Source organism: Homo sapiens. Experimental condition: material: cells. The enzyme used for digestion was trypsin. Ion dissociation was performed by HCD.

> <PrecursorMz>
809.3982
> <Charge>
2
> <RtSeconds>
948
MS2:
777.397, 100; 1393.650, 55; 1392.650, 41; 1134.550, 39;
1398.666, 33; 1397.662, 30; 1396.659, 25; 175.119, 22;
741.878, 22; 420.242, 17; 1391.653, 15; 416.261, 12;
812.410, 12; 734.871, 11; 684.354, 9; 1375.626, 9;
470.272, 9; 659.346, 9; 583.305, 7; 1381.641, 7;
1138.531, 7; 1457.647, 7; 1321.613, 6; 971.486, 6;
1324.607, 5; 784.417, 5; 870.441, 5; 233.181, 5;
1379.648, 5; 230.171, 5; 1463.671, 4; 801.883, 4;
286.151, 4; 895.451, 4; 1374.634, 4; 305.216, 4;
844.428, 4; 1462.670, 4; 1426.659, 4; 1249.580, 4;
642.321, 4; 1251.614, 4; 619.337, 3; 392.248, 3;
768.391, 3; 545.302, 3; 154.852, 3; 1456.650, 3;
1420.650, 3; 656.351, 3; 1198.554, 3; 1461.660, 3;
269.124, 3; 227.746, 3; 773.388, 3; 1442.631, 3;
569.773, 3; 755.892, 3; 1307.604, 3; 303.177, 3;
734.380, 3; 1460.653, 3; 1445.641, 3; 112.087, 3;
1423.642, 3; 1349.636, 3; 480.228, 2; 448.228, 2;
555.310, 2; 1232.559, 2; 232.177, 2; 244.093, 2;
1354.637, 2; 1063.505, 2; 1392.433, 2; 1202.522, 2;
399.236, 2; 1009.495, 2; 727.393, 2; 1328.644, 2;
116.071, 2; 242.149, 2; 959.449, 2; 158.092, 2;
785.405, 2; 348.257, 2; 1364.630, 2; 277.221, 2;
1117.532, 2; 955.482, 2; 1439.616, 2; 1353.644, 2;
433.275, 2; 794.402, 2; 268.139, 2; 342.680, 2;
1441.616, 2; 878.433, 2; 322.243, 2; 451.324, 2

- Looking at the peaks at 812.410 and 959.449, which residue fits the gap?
  Gap of 147.039 observed, consistent with residue mass 147.035 for methionine (M) with oxidation.

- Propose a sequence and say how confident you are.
  [+304.2071]-DYTQM[+15.9949]NELQR
Match probability: 99%

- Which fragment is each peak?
  parent-CH4SO 2+ at 777.397, y9-CH4SO at 1134.550, y1 at 175.119, b1 at 420.242, y3 at 416.261, b4 at 812.410, b3 at 684.354, y5 at 659.346, b2 at 583.305, b7-CH4SO at 1138.531, y8-CH4SO at 971.486, a4 at 784.417, y7-CH4SO at 870.441, y2-NH3 at 286.151, b5-CH4SO at 895.451, tag ion at 305.216, b9-NH3 at 1426.659, y5-NH3 at 642.321, b8-CH4SO at 1251.614, a1 at 392.248, y4 at 545.302, a3 at 656.351, y9 at 1198.554, y2 at 303.177, immonium R-NH3 at 112.087, a2 at 555.310, b7 at 1202.522, y3-NH3 at 399.236, b6-CH4SO at 1009.495, b5 at 959.449, y1-NH3 at 158.092, b4-H2O at 794.402

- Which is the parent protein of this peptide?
  Glutathione peroxidase 1 (GPX1, P07203), residues 55 to 64.

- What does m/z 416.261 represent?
  m/z 416.261 is due to y3, that is, the last 3 residues (LQR), charge 1+.

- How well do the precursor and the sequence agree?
  m/z (calc) = 809.3967; error = +1.8 ppm.

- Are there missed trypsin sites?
  None.